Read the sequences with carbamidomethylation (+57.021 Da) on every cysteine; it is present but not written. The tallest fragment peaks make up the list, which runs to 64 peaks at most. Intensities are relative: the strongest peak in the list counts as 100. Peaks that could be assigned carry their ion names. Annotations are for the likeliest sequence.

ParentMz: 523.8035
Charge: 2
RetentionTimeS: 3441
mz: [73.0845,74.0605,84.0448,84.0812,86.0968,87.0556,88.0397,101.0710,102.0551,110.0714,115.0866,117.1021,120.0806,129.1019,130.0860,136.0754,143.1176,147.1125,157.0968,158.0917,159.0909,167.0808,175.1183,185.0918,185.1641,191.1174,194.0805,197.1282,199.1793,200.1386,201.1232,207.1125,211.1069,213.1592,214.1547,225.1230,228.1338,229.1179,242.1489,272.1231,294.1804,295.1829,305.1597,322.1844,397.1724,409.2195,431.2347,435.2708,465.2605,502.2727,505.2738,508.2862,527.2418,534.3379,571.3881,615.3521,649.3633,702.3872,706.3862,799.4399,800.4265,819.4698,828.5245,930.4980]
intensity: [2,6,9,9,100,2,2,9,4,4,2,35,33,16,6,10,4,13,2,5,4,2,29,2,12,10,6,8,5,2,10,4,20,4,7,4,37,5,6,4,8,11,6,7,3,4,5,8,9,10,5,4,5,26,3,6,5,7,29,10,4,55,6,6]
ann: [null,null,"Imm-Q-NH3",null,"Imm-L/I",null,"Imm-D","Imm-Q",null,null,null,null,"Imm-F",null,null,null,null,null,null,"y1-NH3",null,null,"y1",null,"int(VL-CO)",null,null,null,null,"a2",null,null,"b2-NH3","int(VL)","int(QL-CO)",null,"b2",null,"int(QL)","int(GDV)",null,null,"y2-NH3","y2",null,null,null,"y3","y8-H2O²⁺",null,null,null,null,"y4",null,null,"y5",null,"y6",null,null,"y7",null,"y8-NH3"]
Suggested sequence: VQLGDVLFR - near certain, 99%
Mods: none
Precursor mass error: +0.4 ppm
Matched intensity: 62%
Protein match: Tetratricopeptide repeat protein (PTTT1_LOCUS31677, A0A8J9X8K7)
Protein positions: 150-158
Protein's organism: Phaeodactylum tricornutum
Precursor neutral mass: 1045.592 Da

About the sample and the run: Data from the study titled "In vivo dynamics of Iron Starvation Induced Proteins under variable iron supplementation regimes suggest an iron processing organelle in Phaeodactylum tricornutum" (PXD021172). The biological material was derived from Phaeodactylum tricornutum. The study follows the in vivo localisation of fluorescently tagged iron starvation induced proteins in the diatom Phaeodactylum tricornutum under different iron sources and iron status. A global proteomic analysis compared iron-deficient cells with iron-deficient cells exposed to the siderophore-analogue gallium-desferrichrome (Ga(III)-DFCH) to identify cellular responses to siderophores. The digestion used trypsin. Spectrometer: Q Exactive Plus.